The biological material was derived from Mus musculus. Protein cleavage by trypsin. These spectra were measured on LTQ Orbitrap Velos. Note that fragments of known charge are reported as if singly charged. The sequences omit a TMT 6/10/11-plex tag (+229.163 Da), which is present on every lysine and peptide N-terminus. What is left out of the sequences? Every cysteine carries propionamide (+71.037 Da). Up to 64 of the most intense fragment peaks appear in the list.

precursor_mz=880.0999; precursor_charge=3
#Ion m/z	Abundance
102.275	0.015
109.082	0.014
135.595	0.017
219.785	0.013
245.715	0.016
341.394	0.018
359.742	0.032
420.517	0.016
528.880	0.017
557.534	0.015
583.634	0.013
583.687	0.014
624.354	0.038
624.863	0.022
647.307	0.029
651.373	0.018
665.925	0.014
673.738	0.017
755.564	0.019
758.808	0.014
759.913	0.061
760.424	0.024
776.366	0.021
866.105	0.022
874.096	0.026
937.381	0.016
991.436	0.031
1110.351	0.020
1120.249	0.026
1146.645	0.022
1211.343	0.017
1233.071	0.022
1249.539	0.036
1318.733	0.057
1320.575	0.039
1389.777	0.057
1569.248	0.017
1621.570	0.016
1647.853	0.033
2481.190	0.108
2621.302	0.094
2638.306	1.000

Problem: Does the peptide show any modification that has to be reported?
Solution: Modifications to report: none.

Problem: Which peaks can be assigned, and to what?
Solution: [(359.74, "b2(2+)"), (624.35, "b7(2+)"), (647.31, "y5"), (759.91, "b10(2+)"), (776.37, "y6"), (874.10, "prec-H2O(3+)"), (991.44, "y8"), (1146.65, "b6"), (1249.54, "y10"), (1318.73, "b8"), (1320.58, "y11"), (1389.78, "b9"), (1647.85, "b11"), (2638.31, "prec")]

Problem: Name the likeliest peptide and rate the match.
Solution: MKPAMETAAEENTEQSQER (prob. 0.99)